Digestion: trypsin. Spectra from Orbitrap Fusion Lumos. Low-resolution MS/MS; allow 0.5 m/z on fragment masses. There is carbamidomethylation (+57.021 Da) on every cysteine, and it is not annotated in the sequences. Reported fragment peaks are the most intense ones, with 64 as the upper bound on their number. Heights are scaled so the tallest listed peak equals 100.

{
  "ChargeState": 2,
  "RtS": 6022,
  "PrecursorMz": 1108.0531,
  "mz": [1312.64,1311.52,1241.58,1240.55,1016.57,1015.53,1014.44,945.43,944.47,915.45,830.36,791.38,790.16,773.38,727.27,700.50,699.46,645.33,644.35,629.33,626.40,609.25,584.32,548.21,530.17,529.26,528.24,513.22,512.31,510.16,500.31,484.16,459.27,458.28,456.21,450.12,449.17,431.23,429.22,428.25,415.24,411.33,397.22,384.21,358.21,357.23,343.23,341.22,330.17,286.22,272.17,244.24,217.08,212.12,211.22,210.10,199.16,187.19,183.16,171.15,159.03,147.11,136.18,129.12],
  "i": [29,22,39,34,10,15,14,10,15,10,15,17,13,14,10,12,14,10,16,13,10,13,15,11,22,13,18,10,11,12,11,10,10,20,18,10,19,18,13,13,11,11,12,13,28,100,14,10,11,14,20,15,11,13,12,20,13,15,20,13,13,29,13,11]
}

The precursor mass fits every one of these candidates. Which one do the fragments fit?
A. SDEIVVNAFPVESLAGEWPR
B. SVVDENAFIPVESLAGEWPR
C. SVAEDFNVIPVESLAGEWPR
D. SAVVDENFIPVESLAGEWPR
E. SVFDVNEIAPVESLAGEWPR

E, namely SVFDVNEIAPVESLAGEWPR. The counts of b and y ions that match are 5 for A, 8 for B, 7 for C, 7 for D and 10 for E.

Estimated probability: 0.99
Annotated peaks:
- b2, 187.19
- y2, 272.17
- b4-H2O, 431.23
- b4, 449.17
- y3, 458.28
- b5-H2O, 530.17
- b5, 548.21
- y5 or b6-H2O, 644.35
- b7-H2O, 773.38
- b7, 791.38
- y8, 915.45
- y11, 1240.55